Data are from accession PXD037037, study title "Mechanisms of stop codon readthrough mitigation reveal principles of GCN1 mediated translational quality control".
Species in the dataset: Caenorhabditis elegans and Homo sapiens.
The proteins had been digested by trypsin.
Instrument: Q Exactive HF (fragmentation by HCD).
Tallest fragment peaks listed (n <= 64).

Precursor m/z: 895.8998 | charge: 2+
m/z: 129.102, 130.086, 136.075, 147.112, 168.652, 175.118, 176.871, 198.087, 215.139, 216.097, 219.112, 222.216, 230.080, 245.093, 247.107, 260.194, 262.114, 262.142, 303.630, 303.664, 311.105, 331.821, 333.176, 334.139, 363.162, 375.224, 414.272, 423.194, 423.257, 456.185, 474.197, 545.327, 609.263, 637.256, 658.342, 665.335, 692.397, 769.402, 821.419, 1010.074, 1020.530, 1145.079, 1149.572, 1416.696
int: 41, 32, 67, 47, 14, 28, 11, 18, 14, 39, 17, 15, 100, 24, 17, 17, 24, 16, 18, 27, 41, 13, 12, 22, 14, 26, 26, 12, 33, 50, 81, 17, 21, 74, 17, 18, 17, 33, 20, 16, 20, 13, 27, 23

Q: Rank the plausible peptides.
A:
- YM[Oxidation]SPM[Oxidation]EAQEFGILDK - firm

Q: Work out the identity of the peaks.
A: y1-H2O 129.102, y1-NH3 130.086, imm(Y) 136.075, y1 147.112, b2-CH4SO 247.107, y2 262.142, b2 311.105, b3-CH4SO 334.139, y3 375.224, y5 545.327, y6 692.397, y9 1020.530, y10 1149.572, y13-CH4SO 1416.696

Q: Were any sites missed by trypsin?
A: No missed cleavages.

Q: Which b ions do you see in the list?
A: b2.

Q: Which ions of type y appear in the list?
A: y1, y2, y3, y5, y6, y9 and y10.